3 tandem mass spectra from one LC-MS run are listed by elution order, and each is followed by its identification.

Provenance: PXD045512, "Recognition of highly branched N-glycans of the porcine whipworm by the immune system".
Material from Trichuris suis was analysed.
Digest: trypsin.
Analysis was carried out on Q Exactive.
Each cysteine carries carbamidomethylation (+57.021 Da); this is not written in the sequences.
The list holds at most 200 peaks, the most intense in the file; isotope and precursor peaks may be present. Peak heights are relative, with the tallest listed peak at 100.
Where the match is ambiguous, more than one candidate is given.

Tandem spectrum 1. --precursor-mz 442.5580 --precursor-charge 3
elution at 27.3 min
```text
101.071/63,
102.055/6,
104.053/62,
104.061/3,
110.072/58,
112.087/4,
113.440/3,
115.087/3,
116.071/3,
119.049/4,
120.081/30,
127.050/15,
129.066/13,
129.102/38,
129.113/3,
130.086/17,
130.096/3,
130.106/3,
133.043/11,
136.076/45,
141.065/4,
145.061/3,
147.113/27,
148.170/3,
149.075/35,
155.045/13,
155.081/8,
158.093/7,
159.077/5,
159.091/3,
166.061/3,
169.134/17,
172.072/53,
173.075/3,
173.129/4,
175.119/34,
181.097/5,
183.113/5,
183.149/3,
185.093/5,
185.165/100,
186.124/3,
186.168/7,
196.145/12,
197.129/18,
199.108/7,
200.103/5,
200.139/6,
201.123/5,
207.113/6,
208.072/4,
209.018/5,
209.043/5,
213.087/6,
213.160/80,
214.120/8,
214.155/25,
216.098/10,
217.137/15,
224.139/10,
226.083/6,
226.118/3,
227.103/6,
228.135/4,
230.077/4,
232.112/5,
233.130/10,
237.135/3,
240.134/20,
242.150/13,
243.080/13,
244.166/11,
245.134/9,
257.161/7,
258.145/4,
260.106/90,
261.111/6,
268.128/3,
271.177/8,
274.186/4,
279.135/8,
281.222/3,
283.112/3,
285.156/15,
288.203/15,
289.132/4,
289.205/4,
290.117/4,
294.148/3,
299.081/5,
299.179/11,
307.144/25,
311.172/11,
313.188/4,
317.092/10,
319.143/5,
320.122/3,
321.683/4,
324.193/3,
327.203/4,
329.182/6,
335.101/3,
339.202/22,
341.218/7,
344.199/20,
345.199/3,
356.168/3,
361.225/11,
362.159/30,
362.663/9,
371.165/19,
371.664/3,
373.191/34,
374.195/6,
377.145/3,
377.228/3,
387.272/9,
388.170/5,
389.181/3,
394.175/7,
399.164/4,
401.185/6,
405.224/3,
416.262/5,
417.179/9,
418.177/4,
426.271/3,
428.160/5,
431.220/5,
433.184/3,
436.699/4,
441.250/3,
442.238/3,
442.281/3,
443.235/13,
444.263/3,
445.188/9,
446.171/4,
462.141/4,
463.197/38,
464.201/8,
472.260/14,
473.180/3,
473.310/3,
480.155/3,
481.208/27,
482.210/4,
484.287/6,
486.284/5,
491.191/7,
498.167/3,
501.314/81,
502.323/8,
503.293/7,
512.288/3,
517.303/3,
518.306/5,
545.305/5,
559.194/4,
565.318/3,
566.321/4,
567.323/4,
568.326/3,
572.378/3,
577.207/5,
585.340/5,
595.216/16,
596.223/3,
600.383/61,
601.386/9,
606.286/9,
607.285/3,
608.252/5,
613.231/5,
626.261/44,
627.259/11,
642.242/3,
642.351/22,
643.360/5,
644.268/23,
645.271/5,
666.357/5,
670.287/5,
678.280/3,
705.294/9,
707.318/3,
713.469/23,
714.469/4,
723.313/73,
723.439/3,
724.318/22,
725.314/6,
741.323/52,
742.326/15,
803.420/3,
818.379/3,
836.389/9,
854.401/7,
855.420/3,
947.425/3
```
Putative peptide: VLMQLPYSSCK 0.99
Mods: only the fixed ones | Precursor neutral mass: 1324.652 Da | Order not shown by the fragments: V1-L2
Peak annotations:
185.165  a2
213.160  b2
723.313  y6-H2O
101.071  imm(Q)
104.053  imm(M)
741.323  y6
136.076  imm(Y)
626.261  y5-H2O
129.102  y1-H2O
463.197  y4-H2O
373.191  int(LMQ)
362.159  y6-H2O^2
481.208  y4
147.113  y1
307.144  y2
644.268  y5
339.202  int(QLP)
724.318  y6-H2O isotope
344.199  b3
371.165  y6^2
130.086  y1-NH3
595.216  int(PYSSC)
742.326  y6 isotope
472.260  b4
133.043  imm(C(cam))
627.259  y5-H2O isotope
317.092  int(SSC-H2O)
362.663  y6-H2O^2 isotope
836.389  y7-H2O
464.201  y4-H2O isotope
394.175  y3
186.168  a2 isotope
854.401  y7
374.195  int(LMQ) isotope
645.271  y5 isotope
585.340  b5
289.132  y2-H2O
482.210  y4 isotope
290.117  y2-NH3
498.167  int(YSSC)
335.101  int(SSC)
444.263  a4
596.223  int(PYSSC) isotope
377.145  y3-NH3
371.664  y6^2 isotope

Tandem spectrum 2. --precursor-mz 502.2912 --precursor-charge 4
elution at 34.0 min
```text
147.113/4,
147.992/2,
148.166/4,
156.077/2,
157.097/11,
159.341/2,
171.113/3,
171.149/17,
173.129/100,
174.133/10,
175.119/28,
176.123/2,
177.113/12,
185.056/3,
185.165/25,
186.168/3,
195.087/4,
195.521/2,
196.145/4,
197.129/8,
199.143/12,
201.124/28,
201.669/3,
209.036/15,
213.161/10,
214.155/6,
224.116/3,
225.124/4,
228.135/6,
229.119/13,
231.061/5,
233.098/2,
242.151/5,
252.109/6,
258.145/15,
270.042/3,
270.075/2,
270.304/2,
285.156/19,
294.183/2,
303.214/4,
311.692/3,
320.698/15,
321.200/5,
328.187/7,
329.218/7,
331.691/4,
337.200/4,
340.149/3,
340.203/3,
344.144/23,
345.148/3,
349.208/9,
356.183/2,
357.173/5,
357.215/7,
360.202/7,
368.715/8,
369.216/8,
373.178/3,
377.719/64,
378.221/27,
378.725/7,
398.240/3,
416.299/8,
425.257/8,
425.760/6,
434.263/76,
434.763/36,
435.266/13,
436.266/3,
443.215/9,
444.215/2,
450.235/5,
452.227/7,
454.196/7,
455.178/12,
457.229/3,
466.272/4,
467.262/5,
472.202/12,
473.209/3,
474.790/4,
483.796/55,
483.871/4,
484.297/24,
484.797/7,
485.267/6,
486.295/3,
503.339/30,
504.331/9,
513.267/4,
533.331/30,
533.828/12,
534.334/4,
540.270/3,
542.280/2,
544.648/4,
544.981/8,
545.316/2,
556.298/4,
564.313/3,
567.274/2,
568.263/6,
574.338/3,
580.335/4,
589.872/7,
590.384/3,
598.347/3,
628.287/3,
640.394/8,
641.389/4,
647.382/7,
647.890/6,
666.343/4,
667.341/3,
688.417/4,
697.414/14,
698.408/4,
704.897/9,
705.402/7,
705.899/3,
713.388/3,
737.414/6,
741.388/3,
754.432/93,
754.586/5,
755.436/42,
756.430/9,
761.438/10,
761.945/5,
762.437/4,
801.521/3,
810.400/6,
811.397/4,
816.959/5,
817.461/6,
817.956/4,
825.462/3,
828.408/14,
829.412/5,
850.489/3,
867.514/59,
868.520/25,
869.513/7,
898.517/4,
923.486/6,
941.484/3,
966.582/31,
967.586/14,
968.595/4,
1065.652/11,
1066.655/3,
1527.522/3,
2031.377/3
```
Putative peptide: SIGVQLDDLVVLGGHSIKR 0.99
Mods: none | Protein: fumarate reductase (NADH) (M513_05825, A0A085NAE4) | Organism: Trichuris suis | Precursor neutral mass: 2005.136 Da | Order not shown by the fragments: S1-I2, H15-S16
Peak annotations:
173.129  a2
754.432  y7
434.263  y8^2
377.719  y7^2
867.514  y8
483.796  y9^2
755.436  y7 isotope
434.763  y8^2 isotope
966.582  y9
533.331  y10^2
175.119  y1
201.124  b2
378.221  y7^2 isotope
868.520  y8 isotope
185.165  int(LV-CO)
484.297  y9^2 isotope
344.144  int(LDD)
285.156  int(GVQ)
171.149  int(VV-CO)
258.145  b3
320.698  y5^2
697.414  y6
967.586  y9 isotope
828.408  b8
229.119  int(LD)
435.266  y8^2 2nd isotope
533.828  y10^2 isotope
472.202  int(QLDD)
199.143  int(VV)
157.097  int(GV)
1065.652  y10
174.133  a2 isotope
213.161  int(LV)
761.438  y14^2
349.208  y6^2
443.215  int(DDLV)
704.897  y13^2
425.257  y8-H2O^2
416.299  y3
640.394  y5
368.715  y7-H2O^2
328.187  int(DLV)
329.218  a4
589.872  y11^2
647.382  y12^2
357.215  b4
705.402  y13^2 isotope
378.725  y7^2 2nd isotope
484.797  y9^2 2nd isotope
485.267  b5
228.135  int(VQ)
923.486  b9-H2O
810.400  b8-H2O
817.461  y15-NH3^2 isotope
214.155  int(QL-CO)
425.760  y8-H2O^2 isotope
737.414  y7-NH3
252.109  int(GGH)
829.412  b8 isotope
321.200  y5^2 isotope
761.945  y14^2 isotope
816.959  y15-NH3^2
467.262  b5-H2O
231.061  int(DD)
242.151  int(QL)
474.790  y9-H2O^2
968.595  y9 2nd isotope
534.334  y10^2 2nd isotope
811.397  b8-H2O isotope
817.956  y15-NH3^2 2nd isotope
303.214  y2
195.087  int(GH)
713.388  b7
473.209  int(QLDD) isotope
825.462  y15^2
598.347  b6
705.899  y13^2 2nd isotope
311.692  y5-H2O^2
941.484  b9
457.229  int(LDDL)
850.489  y8-NH3
1066.655  y10 isotope
398.240  int(IGVQ)
486.295  y4-NH3
340.203  y6-H2O^2
186.168  int(LV-CO) isotope
345.148  int(LDD) isotope
171.113  int(IG)
176.123  y1 isotope
444.215  int(DDLV) isotope

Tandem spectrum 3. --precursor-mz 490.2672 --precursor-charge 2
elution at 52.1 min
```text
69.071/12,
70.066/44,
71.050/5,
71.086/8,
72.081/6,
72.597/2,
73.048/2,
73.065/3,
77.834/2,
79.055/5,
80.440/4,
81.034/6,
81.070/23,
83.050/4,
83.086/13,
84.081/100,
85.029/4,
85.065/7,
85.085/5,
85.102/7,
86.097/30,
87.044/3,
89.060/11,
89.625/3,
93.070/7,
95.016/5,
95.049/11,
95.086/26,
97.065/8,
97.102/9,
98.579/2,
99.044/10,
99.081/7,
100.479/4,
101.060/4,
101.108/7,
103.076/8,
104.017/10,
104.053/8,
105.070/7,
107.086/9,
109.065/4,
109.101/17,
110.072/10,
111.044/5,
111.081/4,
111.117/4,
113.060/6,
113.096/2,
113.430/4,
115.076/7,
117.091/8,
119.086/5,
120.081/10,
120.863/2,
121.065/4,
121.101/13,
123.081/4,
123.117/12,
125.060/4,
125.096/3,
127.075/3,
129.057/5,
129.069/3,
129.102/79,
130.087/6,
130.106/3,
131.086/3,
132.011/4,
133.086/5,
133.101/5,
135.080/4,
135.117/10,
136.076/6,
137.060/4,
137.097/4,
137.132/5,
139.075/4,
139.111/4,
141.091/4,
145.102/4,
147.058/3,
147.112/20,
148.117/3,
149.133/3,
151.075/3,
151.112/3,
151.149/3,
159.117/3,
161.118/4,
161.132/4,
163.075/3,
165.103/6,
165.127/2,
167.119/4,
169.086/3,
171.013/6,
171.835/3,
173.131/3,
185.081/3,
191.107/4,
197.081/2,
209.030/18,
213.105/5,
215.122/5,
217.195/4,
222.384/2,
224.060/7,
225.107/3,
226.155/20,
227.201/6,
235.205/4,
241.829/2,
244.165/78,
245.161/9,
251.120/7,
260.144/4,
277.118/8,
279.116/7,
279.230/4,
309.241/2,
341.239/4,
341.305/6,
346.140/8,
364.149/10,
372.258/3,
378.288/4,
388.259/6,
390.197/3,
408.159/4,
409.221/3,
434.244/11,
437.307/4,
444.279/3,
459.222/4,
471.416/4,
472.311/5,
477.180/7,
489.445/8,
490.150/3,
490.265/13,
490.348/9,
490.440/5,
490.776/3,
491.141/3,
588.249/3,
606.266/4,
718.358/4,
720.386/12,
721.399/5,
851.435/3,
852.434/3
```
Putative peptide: KMFESIPK 0.90
Mods: none | Precursor neutral mass: 978.520 Da | Order not shown by the fragments: F3-E4, S5-I6
Peak annotations:
84.081  imm(K-NH3)
129.102  y1-H2O
244.165  y2
70.066  imm(P)
86.097  imm(L/I)
147.112  y1
226.155  y2-H2O
490.265  prec^2
720.386  y6
364.149  int(FES)
120.081  imm(F)
346.140  int(FES-H2O)
104.053  imm(M)
101.108  a1
130.087  y1-NH3
85.085  imm(K-NH3) isotope
718.358  b6-H2O
408.159  int(MFE)
260.144  b2
606.266  b5-NH3
851.435  y7
852.434  y7 isotope
444.279  y4
148.117  y1 isotope
130.106  y1-H2O isotope